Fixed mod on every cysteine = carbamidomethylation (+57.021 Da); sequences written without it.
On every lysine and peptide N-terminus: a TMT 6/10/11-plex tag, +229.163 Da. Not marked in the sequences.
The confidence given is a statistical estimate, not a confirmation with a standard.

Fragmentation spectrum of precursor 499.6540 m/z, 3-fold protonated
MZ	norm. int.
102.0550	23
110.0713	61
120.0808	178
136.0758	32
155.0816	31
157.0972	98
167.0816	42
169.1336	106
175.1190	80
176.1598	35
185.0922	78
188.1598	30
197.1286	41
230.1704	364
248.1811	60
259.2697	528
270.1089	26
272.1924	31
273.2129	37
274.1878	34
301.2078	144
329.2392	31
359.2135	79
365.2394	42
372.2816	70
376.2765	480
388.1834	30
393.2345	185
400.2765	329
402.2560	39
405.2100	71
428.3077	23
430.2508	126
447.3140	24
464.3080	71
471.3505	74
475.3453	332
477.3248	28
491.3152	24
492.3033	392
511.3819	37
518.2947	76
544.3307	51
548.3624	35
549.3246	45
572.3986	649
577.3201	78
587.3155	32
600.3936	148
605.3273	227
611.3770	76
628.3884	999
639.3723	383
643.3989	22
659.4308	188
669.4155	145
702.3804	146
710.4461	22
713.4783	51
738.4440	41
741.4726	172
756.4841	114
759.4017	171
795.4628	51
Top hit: AVVEIPSPVK (confidence 99%)
Elemental formula: C64[13C]8H123N13[15N]2O18
Mass error: +1.5 ppm
Matched intensity: 54%
Backbone bonds with an ion: 8 of 9
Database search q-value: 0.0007
Taxon: Bacillus subtilis
Observed mass: 1495.940 Da
Order not fixed by the main ion series: V3-E4
Peak assignments:
y1	376.28
y2	475.35
y3	572.40
y4	659.43
y5	756.48
b1	301.21
b2	400.28
b4	628.39
b5	741.47
a1	273.21
a2	372.28
a3	471.35
a4	600.39
a5	713.48
PS-CO internal	157.10
PS-H2O internal	167.08
PV-CO internal	169.13
PS internal	185.09
PV internal	197.13
E immonium	102.06
tag ion	230.17

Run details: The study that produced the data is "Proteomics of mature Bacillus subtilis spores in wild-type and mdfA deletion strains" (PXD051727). Species of origin: Bacillus subtilis PY79. Conditions of this sample: strain: PY79; material: mature spores; extract: high pH reversed-phase peptide fraction; fraction: 5. Digested with trypsin. Instrument = Orbitrap Fusion.